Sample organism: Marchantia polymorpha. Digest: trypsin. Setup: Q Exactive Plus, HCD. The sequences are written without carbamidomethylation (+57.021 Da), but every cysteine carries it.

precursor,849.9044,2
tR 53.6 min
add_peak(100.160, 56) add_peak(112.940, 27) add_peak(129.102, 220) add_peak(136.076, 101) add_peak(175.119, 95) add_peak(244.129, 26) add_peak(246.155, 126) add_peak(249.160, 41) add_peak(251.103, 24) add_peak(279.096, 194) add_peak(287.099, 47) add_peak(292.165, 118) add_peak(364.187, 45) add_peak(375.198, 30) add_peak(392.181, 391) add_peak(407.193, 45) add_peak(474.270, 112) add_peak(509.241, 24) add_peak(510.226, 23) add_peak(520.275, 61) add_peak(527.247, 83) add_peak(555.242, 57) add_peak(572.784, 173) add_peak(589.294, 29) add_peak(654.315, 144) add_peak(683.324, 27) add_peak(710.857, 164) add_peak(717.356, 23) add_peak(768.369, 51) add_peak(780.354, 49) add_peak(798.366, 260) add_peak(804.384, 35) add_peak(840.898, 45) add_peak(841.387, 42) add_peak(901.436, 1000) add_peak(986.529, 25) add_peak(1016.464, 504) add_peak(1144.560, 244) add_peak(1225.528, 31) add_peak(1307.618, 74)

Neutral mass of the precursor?
Take the m/z, subtract 1.00728, multiply what remains by 2, and you get 1697.794 Da.

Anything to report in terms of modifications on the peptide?
No modifications to list.

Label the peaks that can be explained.
y1 +R 175.119; y2 +A 246.155; y3 +E 375.198; y4 +V 474.270; y5 +D 589.294; y6 +Q 717.356; y7 +S 804.384; y8 +P 901.436; y9 +D 1016.464; y10 +K 1144.560; y10++ 572.784; y11 +Y 1307.618; y11++ 654.315; y12++ +L 710.857; y13++ +D 768.369; b2 +YD 279.096; b3 +L 392.181; b4 +Y 555.242; b6 +KD 798.366; b10 1225.528; b6-H2O 780.354; a2 251.103; a3 364.187; a4 527.247; p-H2O++ 840.898; p-NH3++ 841.387; int. KD 244.129; int. YK 292.165; int. YKD 407.193; int. DLYK 520.275; immonium Y 136.076

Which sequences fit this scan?
1) YDLYKDPSQDVEAR, 0.99

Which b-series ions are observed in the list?
b2, b3, b4, b6 and b10.